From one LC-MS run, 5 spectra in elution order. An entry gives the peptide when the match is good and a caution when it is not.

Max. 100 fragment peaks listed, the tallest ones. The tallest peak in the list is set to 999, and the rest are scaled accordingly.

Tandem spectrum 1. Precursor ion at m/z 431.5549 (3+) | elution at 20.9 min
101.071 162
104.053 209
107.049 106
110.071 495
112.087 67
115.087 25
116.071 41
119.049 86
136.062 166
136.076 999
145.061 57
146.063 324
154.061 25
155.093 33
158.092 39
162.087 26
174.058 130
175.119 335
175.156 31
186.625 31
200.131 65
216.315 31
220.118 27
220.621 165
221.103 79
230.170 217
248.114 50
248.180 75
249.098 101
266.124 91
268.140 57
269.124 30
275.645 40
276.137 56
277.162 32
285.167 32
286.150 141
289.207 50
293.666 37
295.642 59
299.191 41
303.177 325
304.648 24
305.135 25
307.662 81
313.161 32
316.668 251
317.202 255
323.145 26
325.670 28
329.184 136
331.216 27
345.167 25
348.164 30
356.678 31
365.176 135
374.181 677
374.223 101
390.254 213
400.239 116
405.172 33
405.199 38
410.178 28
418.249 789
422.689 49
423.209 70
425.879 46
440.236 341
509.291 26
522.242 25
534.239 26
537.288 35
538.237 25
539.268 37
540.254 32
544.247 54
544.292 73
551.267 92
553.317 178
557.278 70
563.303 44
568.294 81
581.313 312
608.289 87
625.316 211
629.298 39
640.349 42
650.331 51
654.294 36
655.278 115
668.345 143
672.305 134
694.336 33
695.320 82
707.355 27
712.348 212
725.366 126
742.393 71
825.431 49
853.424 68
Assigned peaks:
175.12 → y1 +R
331.22 → y2 +R
625.32 → y4 +LT(ph)
313.16 → y4^2
712.35 → y5 +S
356.68 → y5^2
317.20 → b1 +(tmt)-S
418.25 → b2 +T
581.31 → b3 +Y
668.35 → b4 +S
158.09 → y1-NH3
608.29 → y4-NH3
304.65 → y4-NH3^2
694.34 → y5-H2O
695.32 → y5-NH3
348.16 → y5-NH3^2
400.24 → b2-H2O
563.30 → b3-H2O
650.33 → b4-H2O
551.27 → b7-NH3^2
289.21 → a1
390.25 → a2
553.32 → a3
640.35 → a4
425.88 → parent-NH3^3
538.24 → internal SLT(ph)R
112.09 → Imm-R-NH3
136.08 → Imm-Y
230.17 → intact tag
Sequence: (tmt)-STYSLT(ph)RR
Estimated confidence: moderate, 70%
Other contenders: something unlisted (very low, 30%)

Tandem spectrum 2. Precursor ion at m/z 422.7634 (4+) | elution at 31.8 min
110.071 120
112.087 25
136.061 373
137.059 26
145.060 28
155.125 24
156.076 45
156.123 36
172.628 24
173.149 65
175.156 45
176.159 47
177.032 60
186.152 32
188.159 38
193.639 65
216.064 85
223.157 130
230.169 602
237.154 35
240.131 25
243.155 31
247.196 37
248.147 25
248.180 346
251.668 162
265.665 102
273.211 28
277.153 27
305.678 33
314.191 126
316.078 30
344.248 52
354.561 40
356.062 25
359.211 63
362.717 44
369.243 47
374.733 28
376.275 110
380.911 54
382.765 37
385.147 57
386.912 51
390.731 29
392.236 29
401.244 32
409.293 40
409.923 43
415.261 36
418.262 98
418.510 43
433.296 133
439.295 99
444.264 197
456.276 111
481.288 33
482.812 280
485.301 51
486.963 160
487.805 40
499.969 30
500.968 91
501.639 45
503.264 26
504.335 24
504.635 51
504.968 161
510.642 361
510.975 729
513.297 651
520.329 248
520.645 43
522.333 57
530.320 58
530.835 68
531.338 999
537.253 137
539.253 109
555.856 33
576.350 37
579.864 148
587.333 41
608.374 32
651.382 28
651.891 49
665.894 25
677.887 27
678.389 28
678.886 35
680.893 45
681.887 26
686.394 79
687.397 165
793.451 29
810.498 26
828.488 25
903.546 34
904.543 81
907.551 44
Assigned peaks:
376.28 → y1 +K(tmt)
433.30 → y2 +G
520.33 → y3 +S
439.30 → y4^2 +K(tmt)
482.81 → y5^2 +S
531.34 → y6^2 +P
354.56 → y6^3
579.86 → y7^2 +P
386.91 → y7^3
608.37 → y8^2 +G
651.89 → y9^2 +S
193.64 → b1^2 +(tmt)-R
237.15 → b2^2 +S
530.32 → b3 +G
265.67 → b3^2
314.19 → b4^2 +P
362.72 → b5^2 +P
522.33 → y6-H2O^2
456.28 → b2-NH3
513.30 → b3-NH3
305.68 → b4-NH3^2
793.45 → b6-H2O
576.35 → b7-NH3^2
418.26 → parent-H2O^4
418.51 → parent-NH3^4
112.09 → Imm-R-NH3
230.17 → intact tag
Sequence: (tmt)-RSGPPSK(tmt)SGK(tmt)
Estimated confidence: high, 95%
Formula: C65[13C]12H133N18[15N]3O20
Taxon: Homo sapiens

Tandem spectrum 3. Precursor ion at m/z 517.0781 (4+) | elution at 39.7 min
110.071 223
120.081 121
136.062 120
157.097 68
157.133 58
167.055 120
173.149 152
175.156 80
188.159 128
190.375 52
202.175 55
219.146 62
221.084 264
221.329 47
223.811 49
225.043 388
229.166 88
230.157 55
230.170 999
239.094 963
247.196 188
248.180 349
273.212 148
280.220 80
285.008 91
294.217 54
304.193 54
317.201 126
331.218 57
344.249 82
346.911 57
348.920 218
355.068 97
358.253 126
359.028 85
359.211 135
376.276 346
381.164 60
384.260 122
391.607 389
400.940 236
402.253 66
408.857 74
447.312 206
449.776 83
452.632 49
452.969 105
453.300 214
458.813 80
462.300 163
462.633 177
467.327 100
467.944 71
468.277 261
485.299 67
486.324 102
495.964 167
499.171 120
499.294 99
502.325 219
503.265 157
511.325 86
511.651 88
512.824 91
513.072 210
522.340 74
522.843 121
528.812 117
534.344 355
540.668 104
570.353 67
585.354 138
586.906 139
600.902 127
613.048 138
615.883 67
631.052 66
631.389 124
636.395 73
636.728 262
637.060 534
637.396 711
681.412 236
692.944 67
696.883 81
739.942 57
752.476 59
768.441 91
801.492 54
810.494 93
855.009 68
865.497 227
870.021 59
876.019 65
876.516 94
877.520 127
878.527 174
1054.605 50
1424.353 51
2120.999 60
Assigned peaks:
376.28 → y1 +K(tmt)
447.31 → y2 +A
534.34 → y3 +S
681.41 → y4 +F
768.44 → y5 +S
865.50 → y6 +P
739.94 → y9^2 +QK(tmt)Q
294.22 → b1^2 +(tmt)-K(tmt)
358.25 → b2^2 +Q
600.90 → b4^2 +K(tmt)Q
400.94 → b4^3
692.94 → b6^2 +PS
462.30 → b6^3
511.33 → b7^3 +F
801.49 → b8-NH3^2
512.82 → parent-NH3^4
120.08 → Imm-F
230.17 → intact tag
462.63 → b6^3 isotope
513.07 → parent-NH3^4 isotope
Sequence: (tmt)-K(tmt)QK(tmt)QPSFSAK(tmt)
Estimated confidence: high, 95%
Formula: C83[13C]16H165N19[15N]4O23

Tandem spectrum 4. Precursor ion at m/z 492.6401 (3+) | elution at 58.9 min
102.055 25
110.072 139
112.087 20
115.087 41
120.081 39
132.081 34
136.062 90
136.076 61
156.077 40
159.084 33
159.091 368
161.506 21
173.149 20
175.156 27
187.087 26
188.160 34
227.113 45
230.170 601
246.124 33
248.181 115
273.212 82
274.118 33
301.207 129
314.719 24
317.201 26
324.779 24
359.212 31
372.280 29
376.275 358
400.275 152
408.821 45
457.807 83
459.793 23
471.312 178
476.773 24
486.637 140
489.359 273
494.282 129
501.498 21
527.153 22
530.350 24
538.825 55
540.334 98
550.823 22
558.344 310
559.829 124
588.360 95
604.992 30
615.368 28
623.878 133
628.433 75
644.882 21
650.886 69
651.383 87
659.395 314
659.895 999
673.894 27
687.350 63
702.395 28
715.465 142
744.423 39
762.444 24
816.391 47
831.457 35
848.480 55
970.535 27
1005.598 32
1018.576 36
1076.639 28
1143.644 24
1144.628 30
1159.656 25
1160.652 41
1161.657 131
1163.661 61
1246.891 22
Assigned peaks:
376.28 → y1 +K(tmt)
489.36 → y2 +I
459.79 → y5^2 +WSR
1005.60 → y6 +S
1076.64 → y7 +A
538.83 → y7^2
588.36 → y8^2 +V
301.21 → b1 +(tmt)-A
400.28 → b2 +V
471.31 → b3 +A
558.34 → b4 +S
744.42 → b5 +W
831.46 → b6 +S
494.28 → b7^2 +R
550.82 → b8^2 +I
628.43 → y3-NH3
314.72 → y3-NH3^2
715.47 → y4-NH3
540.33 → b4-H2O
970.54 → b7-NH3
273.21 → a1
372.28 → a2
530.35 → a4
486.64 → parent-H2O^3
246.12 → internal SW-CO
274.12 → internal SW
112.09 → Imm-R-NH3
159.09 → Imm-W
230.17 → intact tag
Sequence: (tmt)-AVASWSRIK(tmt)
Estimated confidence: very high, 98%
Formula: C62[13C]8H116N16[15N]2O16
Taxon: Homo sapiens

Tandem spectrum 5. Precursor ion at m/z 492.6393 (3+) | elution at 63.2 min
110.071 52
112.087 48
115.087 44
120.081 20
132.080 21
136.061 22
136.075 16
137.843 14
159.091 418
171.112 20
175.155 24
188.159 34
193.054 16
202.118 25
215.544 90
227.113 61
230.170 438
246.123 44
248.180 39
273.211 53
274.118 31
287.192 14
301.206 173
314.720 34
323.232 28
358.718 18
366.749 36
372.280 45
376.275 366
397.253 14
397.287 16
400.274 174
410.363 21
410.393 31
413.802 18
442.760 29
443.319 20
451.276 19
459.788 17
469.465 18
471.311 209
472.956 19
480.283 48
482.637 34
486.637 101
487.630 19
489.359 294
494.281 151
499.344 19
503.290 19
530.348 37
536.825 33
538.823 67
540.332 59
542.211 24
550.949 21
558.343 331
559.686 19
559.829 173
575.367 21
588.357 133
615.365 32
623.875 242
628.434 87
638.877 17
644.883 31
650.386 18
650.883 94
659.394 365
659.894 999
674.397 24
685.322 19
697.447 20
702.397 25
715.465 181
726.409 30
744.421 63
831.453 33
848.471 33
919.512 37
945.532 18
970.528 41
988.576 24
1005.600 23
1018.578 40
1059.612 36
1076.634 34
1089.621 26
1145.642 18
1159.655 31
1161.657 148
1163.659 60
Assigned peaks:
376.28 → y1 +K(tmt)
489.36 → y2 +I
323.23 → y3^2 +R
366.75 → y4^2 +S
459.79 → y5^2 +W
1005.60 → y6 +S
1076.63 → y7 +A
538.82 → y7^2
588.36 → y8^2 +V
301.21 → b1 +(tmt)-A
400.27 → b2 +V
471.31 → b3 +A
558.34 → b4 +S
744.42 → b5 +W
831.45 → b6 +S
494.28 → b7^2 +R
628.43 → y3-NH3
314.72 → y3-NH3^2
715.47 → y4-NH3
451.28 → y5-NH3^2
988.58 → y6-NH3
1059.61 → y7-NH3
540.33 → b4-H2O
726.41 → b5-H2O
970.53 → b7-NH3
273.21 → a1
372.28 → a2
443.32 → a3
530.35 → a4
486.64 → parent-H2O^3
171.11 → internal VA
246.12 → internal SW-CO
274.12 → internal SW
112.09 → Imm-R-NH3
159.09 → Imm-W
230.17 → intact tag
Sequence: (tmt)-AVASWSRIK(tmt)
Estimated confidence: very high, 99%
Formula: C62[13C]8H116N16[15N]2O16
Taxon: Homo sapiens

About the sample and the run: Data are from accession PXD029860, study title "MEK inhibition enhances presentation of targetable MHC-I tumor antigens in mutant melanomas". Species: Homo sapiens. Sample conditions: strain: IPC-298; material: melanoma cells. Protein cleavage by trypsin. Spectra were acquired by HCD fragmentation; the instrument was Orbitrap Exploris 480.